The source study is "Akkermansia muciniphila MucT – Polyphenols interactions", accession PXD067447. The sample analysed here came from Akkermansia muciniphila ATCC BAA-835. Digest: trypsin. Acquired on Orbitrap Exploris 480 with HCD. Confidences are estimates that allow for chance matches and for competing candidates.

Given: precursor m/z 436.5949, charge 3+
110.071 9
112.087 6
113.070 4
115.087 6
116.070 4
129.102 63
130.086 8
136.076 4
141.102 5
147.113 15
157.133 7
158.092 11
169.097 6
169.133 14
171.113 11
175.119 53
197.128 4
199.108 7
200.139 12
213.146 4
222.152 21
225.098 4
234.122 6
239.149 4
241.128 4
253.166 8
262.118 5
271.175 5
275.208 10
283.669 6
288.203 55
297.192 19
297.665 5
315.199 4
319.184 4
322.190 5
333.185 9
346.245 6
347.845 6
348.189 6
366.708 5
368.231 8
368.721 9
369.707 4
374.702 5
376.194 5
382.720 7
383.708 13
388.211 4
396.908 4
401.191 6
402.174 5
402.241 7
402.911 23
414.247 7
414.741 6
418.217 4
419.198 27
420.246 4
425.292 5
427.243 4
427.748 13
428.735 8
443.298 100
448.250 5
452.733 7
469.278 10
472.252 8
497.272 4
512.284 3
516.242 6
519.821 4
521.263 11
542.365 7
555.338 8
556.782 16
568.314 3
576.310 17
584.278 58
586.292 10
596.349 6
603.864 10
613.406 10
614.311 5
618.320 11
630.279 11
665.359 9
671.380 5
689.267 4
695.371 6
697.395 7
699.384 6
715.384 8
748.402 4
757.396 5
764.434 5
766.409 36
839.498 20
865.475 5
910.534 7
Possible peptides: {"TPAKAPEAVPAKK": "99%"}
Modified residues: none; Calculated mass: 1306.7609 Da; Error: +1.5 ppm; Precursor neutral mass: 1306.763 Da; Order taken from the database: none
Labelled peaks:
mz,ion
147.113,y1
275.208,y2
346.245,y3
443.298,y4
222.152,y4^2
542.365,y5
613.406,y6
839.498,y8
910.534,y9
519.821,y10^2
555.338,y11^2
603.864,y12^2
402.911,y12^3
199.108,b2
469.278,b5
283.669,b6^2
695.371,b7
348.189,b7^2
766.409,b8
383.708,b8^2
865.475,b9
129.102,y1-H2O
130.086,y1-NH3
748.402,b8-H2O
374.702,b8-H2O^2
171.113,a2
271.175,AKA internal
297.192,PAK internal
368.231,PAKA internal